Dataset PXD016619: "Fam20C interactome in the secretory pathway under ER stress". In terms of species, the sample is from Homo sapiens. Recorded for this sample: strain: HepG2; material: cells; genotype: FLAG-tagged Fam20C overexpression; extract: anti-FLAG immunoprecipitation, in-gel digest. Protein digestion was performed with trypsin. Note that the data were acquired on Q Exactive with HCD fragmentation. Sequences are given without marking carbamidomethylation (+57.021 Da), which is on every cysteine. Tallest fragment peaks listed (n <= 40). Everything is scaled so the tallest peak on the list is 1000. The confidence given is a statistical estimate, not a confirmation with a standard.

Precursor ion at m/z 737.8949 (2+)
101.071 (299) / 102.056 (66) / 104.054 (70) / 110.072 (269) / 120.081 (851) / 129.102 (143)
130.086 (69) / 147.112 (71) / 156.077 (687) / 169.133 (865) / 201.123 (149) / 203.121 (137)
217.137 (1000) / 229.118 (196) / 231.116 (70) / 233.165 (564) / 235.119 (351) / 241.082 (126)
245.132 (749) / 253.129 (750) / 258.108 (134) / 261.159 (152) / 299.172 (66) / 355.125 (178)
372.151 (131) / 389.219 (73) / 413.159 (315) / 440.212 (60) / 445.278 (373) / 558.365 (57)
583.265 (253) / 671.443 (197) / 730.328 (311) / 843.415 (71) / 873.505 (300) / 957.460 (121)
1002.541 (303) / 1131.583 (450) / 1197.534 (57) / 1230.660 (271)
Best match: LMVEESDLLGQLK
Reliability: near certain
Calculated mass: 1473.7749 Da
Backbone bonds with an ion: 8 of 12
Source protein: Gamma-tubulin complex component 4 (TUBGCP4, Q9UGJ1)
Position in protein: 343-355
Organism: Homo sapiens
Peak assignments: y1 147.112, y4 445.278, y5 558.365, y6 671.443, y8 873.505, y9 1002.541, y10 1131.583, y11 1230.660, b2 245.132, y1-H2O 129.102, y1-NH3 130.086, a2 217.137, int. LGQ 299.172, immonium Q 101.071, immonium E 102.056, immonium M 104.054